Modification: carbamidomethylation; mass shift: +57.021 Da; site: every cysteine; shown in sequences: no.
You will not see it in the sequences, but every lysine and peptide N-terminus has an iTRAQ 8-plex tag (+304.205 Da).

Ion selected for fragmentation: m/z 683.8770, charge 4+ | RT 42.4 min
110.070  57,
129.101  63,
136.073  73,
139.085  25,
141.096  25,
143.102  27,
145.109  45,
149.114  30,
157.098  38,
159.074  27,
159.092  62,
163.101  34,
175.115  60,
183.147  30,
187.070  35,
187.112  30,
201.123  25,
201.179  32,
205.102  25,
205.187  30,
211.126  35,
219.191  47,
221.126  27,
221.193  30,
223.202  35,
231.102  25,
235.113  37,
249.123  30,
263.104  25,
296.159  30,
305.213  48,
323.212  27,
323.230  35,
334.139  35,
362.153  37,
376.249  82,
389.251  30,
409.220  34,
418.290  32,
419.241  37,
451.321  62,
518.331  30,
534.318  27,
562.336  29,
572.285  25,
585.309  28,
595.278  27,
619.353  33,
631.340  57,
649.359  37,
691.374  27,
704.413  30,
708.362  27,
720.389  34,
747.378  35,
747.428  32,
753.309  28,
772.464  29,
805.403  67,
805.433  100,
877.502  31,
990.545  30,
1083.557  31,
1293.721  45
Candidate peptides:
* AWSATFDELIGKPIGEFSR: confident, 99%
Mods: only the fixed ones
Mass error: -0.2 ppm
Intensity explained: 28%
Bonds covered: 11 of 18
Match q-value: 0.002
From protein: Cationic amino acid transporter C-terminal domain-containing protein (SLC7A1, A0ABI7ZA49)
Position in protein: 305-323
Organism: Felis catus
Residues whose order the peaks leave open: T5-D7, E8-L9, I10-G11, G15-E16, F17-R19
Assignments: 409.220 is y3; 595.278 is y5; 708.362 is y6; 805.433 is y7; 619.353 is y8²⁺; 704.413 is y10²⁺; 376.249 is b1; 562.336 is b2; 649.359 is b3; 720.389 is b4; 1083.557 is b7; 631.340 is b3-H2O; 334.139 is int. GEF; 159.092 is Imm-W; 305.213 is tag ion

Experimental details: Source species: Felis catus. Experimental condition: time: 7 days post-infection. Proteins were cut into peptides with trypsin. Mass spectrometer used: TripleTOF 5600.